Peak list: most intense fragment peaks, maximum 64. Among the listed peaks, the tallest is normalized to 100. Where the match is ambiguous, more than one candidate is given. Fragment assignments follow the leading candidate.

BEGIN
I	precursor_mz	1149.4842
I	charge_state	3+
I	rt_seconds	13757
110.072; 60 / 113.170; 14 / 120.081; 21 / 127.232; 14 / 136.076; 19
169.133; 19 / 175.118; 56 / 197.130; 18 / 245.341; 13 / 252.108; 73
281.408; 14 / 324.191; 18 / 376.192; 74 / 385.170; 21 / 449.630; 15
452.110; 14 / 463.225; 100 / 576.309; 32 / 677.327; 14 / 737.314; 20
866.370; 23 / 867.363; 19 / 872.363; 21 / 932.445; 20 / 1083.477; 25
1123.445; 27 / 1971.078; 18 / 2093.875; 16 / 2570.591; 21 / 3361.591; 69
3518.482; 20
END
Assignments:
immonium H	110.072
immonium F	120.081
y1	175.118
b2	252.108
y3	376.192
y4	463.225
y5	576.309
b7	737.314
b8	866.370
y9	1083.477
Interpretation: HNPSTAEEQEMMENLFDSLC(+57.02)SC(+57.02)LM(+15.99)LSSNR (prob. 0.85)
Mods: carbamidomethylation on C20, carbamidomethylation on C22 and oxidation on M24 | Calculated monoisotopic mass: 3445.4353 Da | Error: -1.3 ppm | Explained intensity: 53% | Protein: Beta-catenin-like protein 1 (CTNNBL1, Q8WYA6) | Residues: 299-327 | Order not shown by the fragments: H1-N2, P3-E7, Q9-C20, S21-M24, S27-N28

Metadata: The specimen is from Homo sapiens. Sample details: strain: HUVEC (primary human umbilical vein endothelial cells); material: endothelial cells; treatment: interleukin 1-beta; extract: nuclear protein fraction; method: label-free DDA, Q Exactive. Protein digestion was performed with trypsin. MS/MS fragmentation: HCD.